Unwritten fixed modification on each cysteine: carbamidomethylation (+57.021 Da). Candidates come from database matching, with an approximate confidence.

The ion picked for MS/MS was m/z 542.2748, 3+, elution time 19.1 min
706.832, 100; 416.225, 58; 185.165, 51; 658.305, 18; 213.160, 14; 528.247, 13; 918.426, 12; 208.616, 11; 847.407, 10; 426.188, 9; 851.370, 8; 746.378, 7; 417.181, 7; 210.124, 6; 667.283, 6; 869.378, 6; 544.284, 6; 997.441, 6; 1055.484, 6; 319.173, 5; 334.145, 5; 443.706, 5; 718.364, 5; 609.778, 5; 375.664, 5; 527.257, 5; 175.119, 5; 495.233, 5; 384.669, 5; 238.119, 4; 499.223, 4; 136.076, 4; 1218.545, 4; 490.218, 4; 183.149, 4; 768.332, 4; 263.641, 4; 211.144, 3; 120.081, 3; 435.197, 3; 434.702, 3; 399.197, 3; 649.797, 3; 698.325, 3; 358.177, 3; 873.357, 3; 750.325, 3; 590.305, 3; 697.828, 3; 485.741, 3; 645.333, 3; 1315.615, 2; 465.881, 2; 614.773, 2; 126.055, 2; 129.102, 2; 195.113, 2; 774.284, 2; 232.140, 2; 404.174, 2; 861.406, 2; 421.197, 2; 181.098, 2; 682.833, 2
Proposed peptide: LVPPYHGDTTQPSGR
Probability correct: 99%
Chemical formula: C71H109N21O23 | Monoisotopic mass: 1623.8005 Da | Explained intensity: 72% | Cleavages seen: 13 of 14 | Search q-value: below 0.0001 | Neutral mass: 1623.803 Da | Order taken from the database: L1-V2
Assignments:
y13(2+) 706.832
y4 416.225
a2 185.165
y12(2+) 658.305
b2 213.160
y10(2+) 528.247
y9 918.426
y4(2+) 208.616
y7 746.378
internal PPYHGD 667.283
y5 544.284
y10 1055.484
y3 319.173
y11(2+) 609.778
y5-NH3 527.257
y1 175.119
internal PPYH 495.233
Y immonium 136.076
y11 1218.545
y5-H2O(2+) 263.641
y4-NH3 399.197
y12-NH3(2+) 649.797
y13-H2O(2+) M+1 698.325
internal PPY 358.177
y13-H2O(2+) 697.828
y6 645.333
internal PP 195.113
y2 232.140
y8 861.406

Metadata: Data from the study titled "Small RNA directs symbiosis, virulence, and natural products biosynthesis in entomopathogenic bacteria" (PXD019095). Sample organism: Photorhabdus laumondii. The digesting enzyme was trypsin. The spectra were recorded on Q Exactive.